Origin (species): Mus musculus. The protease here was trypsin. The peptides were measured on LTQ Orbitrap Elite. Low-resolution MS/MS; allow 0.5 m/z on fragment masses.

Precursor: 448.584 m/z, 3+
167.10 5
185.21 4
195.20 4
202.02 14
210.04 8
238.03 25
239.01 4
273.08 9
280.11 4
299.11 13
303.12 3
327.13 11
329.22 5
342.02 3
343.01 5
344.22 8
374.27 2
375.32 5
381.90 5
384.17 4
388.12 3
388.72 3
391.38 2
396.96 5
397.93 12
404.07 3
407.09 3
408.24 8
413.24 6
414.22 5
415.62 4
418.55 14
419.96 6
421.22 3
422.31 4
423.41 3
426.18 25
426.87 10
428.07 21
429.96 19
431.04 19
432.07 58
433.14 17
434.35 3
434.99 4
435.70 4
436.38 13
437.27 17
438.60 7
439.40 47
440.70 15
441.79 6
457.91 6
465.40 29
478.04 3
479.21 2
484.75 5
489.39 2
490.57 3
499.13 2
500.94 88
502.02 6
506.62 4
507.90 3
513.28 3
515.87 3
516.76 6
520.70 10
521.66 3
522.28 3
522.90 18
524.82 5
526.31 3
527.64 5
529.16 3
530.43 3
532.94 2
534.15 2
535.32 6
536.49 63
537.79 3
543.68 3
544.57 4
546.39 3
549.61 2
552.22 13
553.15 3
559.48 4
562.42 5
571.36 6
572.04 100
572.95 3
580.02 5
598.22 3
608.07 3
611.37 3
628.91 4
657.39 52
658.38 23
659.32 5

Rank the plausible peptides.
SNAAAAALDKKQR
Chance of being right: 0.99

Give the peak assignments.
429.96 -> y7(2+), 465.40 -> y8(2+) +A, 500.94 -> y9(2+) +A, 536.49 -> y10(2+) +A, 572.04 -> y11(2+) +A, 202.02 -> b2 +SN, 273.08 -> b3 +A, 344.22 -> b4 +A, 657.39 -> y5-NH3, 658.38 -> y5-NH3 M+1

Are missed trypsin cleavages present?
2, C-terminal to K10 and K11.

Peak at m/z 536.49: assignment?
It is y10(2+) at m/z 536.49: the last 10 residues (AAAALDKKQR), charge 2+.